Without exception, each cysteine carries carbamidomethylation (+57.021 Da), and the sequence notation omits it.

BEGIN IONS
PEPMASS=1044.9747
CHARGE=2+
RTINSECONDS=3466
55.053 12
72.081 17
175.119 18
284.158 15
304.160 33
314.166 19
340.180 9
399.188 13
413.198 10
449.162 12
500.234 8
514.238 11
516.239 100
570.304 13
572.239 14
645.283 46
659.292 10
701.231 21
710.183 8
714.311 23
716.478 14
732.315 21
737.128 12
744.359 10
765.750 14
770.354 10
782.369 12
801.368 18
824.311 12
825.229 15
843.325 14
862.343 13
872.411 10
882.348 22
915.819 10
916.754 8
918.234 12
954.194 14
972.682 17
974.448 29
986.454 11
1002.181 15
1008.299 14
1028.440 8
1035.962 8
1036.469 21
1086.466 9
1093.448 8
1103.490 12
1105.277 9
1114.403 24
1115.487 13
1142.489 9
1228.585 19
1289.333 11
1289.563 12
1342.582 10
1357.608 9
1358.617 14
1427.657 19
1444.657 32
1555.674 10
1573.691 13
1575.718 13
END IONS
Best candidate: SPVTDTMEIENAGVEPDER - confident, 99%
Chemical formula: C85H137N23O36S; Calculated monoisotopic mass: 2087.9317 Da; Precursor error: +1.5 ppm; Matched intensity: 52%; Source protein: Dihydrolipoyl dehydrogenase (pdhD, I3R8Q9); Protein positions: 279-297; Species: Haloferax mediterranei
Fragment ions: [(175.119, "y1"), (304.160, "y2"), (516.239, "y4"), (645.283, "y5"), (744.359, "y6"), (801.368, "y7"), (872.411, "y8"), (986.454, "y9"), (1115.487, "y10"), (1228.585, "y11"), (1357.608, "y12"), (284.158, "b3"), (500.234, "b5"), (732.315, "b7"), (974.448, "b9"), (1103.490, "b10"), (1444.657, "b14"), (1573.691, "b15"), (714.311, "b7-H2O"), (1427.657, "b14-NH3"), (1555.674, "b15-H2O"), (1035.962, "precursor-H2O++"), (1036.469, "precursor-NH3++"), (72.081, "V immonium"), (1358.617, "y12 isotope")]

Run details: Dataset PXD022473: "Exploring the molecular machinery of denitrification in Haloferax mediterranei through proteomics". Sample from Haloferax mediterranei ATCC 33500. Recorded for this sample: strain: R-4 (ATCC 33500); material: membrane fraction (detergent micelles); genotype: wild type; treatment: anaerobic with 50 mM nitrate (denitrifying); time: 6 days anaerobic incubation; medium: 20% salt water with 0.5% yeast extract; extract: Triton X-100 solubilised membrane proteins; method: reversed-phase peptide LC, positive ESI QTOF, Auto MS/MS. The proteins had been digested by trypsin. MS2 fragmentation method: CID.